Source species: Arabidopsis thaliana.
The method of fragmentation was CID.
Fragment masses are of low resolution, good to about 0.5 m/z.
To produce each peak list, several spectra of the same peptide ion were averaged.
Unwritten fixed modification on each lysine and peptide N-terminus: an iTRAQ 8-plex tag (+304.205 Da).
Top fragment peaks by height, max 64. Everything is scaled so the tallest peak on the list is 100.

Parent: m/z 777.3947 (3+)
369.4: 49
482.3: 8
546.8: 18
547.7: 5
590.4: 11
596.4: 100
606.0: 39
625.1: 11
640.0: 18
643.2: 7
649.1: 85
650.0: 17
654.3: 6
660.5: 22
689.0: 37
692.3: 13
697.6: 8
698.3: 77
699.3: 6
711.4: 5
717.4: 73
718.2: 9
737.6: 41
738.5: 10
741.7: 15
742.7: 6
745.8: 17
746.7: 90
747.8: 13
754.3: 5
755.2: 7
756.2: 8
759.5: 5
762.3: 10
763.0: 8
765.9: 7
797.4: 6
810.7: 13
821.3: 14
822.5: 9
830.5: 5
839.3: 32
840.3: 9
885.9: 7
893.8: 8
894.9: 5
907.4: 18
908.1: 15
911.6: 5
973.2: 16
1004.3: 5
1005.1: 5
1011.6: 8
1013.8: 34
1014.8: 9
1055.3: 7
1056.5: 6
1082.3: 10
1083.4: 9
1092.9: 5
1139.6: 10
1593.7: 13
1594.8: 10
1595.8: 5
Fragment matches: 654.3 [y(5)]; 711.4 [y(6)]; 1011.6 [y(9)]; 1082.3 [y(10)]; 1139.6 [y(11)]; 1593.7 [y(15)]; 797.4 [y(15)^2+]; 737.6 [b(1)]; 369.4 [b(1)^2+]; 482.3 [b(3)^2+]; 1092.9 [b(4)]; 546.8 [b(4)^2+]; 596.4 [b(5)^2+]; 625.1 [b(6)^2+]; 660.5 [b(7)^2+]; 689.0 [b(8)^2+]; 746.7 [b(9)^2+]; 810.7 [b(10)^2+]; 907.4 [b(12)^2+]; 973.2 [b(13)^2+]; 649.1 [b(13)^3+]; 698.3 [b(14)^3+]; 717.4 [b(15)^3+]; 821.3 [y(7)-H2O]; 839.3 [y(7) or b(11)^2+]; 738.5 [b(1) M+1]; 822.5 [y(7)-H2O M+1]; 1594.8 [y(15) M+1]
Call: KPEEVGAGDQGHMFGY (prob. 99%)
PTMs: only the fixed ones
Chemical formula: C89[13C]14H156N26[15N]2O31S
Theoretical neutral mass: 2329.1622 Da
Explained intensity: 68%
Protein: S-adenosylmethionine synthase 4 (METK4, Q9LUT2)
Taxon: Arabidopsis thaliana
Residues whose order the peaks leave open: P2-E3